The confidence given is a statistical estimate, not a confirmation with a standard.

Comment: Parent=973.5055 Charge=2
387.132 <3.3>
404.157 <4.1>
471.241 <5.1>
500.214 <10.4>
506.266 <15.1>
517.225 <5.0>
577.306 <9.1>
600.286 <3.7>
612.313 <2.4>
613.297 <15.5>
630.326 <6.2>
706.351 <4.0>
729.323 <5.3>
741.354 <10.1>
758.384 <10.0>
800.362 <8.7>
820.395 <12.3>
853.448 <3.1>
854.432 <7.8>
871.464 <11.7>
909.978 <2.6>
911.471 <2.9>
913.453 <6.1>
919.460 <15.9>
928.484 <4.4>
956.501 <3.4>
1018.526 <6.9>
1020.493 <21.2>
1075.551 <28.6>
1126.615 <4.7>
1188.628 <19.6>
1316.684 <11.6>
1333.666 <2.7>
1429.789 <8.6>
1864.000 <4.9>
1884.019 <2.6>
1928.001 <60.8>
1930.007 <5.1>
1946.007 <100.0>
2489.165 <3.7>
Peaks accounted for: [(506.266, "y4"), (577.306, "y5 +A"), (706.351, "y6 +E"), (820.395, "y7 +N"), (919.460, "y8 +V"), (1018.526, "y9 +V"), (1075.551, "y10 +G"), (1188.628, "y11 +I"), (1316.684, "y12 +Q"), (1429.789, "y13 +L"), (404.157, "b3 +QQM[Oxidation]"), (630.326, "b5 +IL"), (758.384, "b6 +Q"), (871.464, "b7 +I"), (928.484, "b8 +G"), (1126.615, "b10 +VV"), (387.132, "b3-NH3"), (500.214, "b4-NH3"), (612.313, "b5-H2O"), (613.297, "b5-NH3"), (741.354, "b6-NH3"), (853.448, "b7-H2O"), (854.432, "b7-NH3"), (911.471, "b8-NH3"), (1946.007, "parent")]
Interpretation: QQM[Oxidation]ILQIGVVNEAPFSR [99%]
Elemental formula: C85H140N24O26S | Intensity explained: 70% | Bonds covered: 11 of 16 | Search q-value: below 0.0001 | Protein match: Desmocollin-2 (DSC2, Q02487) | Organism: Homo sapiens | Observed mass: 1944.996 Da

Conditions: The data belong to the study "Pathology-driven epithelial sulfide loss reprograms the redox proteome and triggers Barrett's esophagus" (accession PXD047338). The sample under study is from Homo sapiens. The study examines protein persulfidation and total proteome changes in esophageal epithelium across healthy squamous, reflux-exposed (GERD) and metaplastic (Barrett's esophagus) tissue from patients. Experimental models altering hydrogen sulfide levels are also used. Biopsies lysed in HEN buffer with NBF-Cl; persulfidated proteins enriched (dimedone-based switch) or total proteome after methanol/chloroform precipitation; trypsin digestion, HLB desalting; nanoLC C18 gradient, timsTOF Pro 2 PASEF DDA; PEAKS Online. Experimental condition: material: esophageal biopsy. Cleavage enzyme: trypsin. Instrument | timsTOF Pro 2.